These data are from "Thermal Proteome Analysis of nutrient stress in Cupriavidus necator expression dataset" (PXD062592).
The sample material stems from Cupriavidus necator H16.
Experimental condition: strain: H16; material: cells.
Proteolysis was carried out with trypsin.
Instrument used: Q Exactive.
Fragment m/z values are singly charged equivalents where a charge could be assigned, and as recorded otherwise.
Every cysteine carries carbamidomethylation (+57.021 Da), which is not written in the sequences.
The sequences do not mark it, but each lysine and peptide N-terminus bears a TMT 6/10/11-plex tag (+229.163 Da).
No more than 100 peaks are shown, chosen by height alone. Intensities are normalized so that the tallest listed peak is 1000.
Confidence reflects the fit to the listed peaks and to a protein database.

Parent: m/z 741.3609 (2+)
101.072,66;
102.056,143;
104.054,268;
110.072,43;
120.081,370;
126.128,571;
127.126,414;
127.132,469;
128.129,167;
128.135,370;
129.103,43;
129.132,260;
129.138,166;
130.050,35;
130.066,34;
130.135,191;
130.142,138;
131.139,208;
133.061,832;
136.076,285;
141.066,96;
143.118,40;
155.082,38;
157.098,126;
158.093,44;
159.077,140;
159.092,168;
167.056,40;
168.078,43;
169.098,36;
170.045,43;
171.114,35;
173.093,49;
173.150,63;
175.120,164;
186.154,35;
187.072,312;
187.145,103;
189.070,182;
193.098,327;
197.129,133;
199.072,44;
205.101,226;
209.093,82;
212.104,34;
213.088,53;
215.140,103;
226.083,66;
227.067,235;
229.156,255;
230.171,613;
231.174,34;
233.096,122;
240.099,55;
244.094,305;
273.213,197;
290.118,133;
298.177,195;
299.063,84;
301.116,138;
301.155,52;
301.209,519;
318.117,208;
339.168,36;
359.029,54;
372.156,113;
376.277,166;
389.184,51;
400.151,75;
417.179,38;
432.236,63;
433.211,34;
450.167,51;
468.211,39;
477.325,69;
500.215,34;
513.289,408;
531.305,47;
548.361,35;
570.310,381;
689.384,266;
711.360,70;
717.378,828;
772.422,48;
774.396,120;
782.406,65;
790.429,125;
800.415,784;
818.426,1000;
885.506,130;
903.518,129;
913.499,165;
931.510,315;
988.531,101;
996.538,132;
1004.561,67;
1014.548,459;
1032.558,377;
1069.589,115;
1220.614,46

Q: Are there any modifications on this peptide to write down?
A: The answer is no.

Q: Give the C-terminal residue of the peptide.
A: Asparagine, symbol N.

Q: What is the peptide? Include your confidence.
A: APDGFTLTMGEN 99%

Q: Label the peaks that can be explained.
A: b6 at 818.426 | y1 at 133.061 | b5 at 717.378 | b6-H2O at 800.415 | cleaved tag at 230.171 | reporter ion at 126.128 | b1 at 301.209 | reporter ion at 127.132 | b8-H2O at 1014.548 | reporter ion at 127.126 | b3 at 513.289 | b4 at 570.310 | b8 at 1032.558 | imm(F) at 120.081 | reporter ion at 128.135 | b7 at 931.510 | int GE at 187.072 | y2-H2O at 244.094 | imm(M) at 104.054 | a5 at 689.384 | reporter ion at 129.132 | int TM-CO at 205.101 | reporter ion at 131.139 | a1 at 273.213 | reporter ion at 130.135 | int MG at 189.070 | reporter ion at 128.129 | reporter ion at 129.138 | b7-H2O at 913.499 | imm(E) at 102.056 | int GE-CO at 159.077 | y3-H2O at 301.116 | reporter ion at 130.142 | int TL-H2O at 197.129 | int TMG at 290.118 | a7 at 903.518 | a6 at 790.429 | int TM at 233.096 | int TL-CO at 187.145 | int TL at 215.140 | a8 at 1004.561 | int PD at 213.088 | y4 at 450.167 | b10 at 1220.614 | int PDGF at 417.179 | cleaved tag 13C at 231.174